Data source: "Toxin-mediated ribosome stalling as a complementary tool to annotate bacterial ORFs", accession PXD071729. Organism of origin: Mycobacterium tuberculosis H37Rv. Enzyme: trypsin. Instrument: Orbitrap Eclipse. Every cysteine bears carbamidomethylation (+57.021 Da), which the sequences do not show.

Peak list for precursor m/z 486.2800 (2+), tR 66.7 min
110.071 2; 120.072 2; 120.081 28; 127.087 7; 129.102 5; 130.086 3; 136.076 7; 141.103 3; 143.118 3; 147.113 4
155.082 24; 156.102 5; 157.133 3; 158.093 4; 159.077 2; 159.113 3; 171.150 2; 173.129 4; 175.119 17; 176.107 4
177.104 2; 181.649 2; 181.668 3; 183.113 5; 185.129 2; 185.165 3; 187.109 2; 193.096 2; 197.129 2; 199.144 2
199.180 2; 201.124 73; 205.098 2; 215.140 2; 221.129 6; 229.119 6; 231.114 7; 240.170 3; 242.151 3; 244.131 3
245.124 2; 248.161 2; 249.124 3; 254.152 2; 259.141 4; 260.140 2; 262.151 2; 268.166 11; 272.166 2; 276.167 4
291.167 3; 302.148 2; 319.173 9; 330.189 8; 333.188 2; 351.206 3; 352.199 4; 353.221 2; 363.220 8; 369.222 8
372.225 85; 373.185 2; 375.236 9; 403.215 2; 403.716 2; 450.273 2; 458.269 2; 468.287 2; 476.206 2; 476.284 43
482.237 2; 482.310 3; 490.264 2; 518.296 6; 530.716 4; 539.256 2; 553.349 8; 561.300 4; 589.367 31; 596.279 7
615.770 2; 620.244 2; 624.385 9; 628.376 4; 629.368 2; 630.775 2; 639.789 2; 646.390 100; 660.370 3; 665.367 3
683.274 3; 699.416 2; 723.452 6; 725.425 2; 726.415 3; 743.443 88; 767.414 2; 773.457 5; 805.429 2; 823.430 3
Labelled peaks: 175.12 -> y1 | 276.17 -> y2 | 375.24 -> y3 | 476.28 -> y4 | 589.37 -> y5 | 646.39 -> y6 | 743.44 -> y7 | 372.23 -> y7(2+) | 229.12 -> b2 | 158.09 -> y1-17 | 259.14 -> y2-17 | 458.27 -> y4-18 | 628.38 -> y6-18 | 629.37 -> y6-17 | 725.43 -> y7-18 | 726.42 -> y7-17 | 363.22 -> y7-18(2+) | 201.12 -> a2 | 127.09 -> int. PG-28 | 155.08 -> int. PG | 197.13 -> int. LT-18 | 215.14 -> int. LT | 268.17 -> int. IPG
Best candidate: DIPGLTVTR
Confidence: 0.99
Mods: none | Formula: C42H74N12O14 | Theoretical neutral mass: 970.5447 Da | Precursor error: +0.7 ppm | Explained intensity: 66% | Backbone bonds with an ion: 7 of 8 | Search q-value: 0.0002 | Measured neutral mass: 970.545 Da | Order not fixed by the main ion series: D1-I2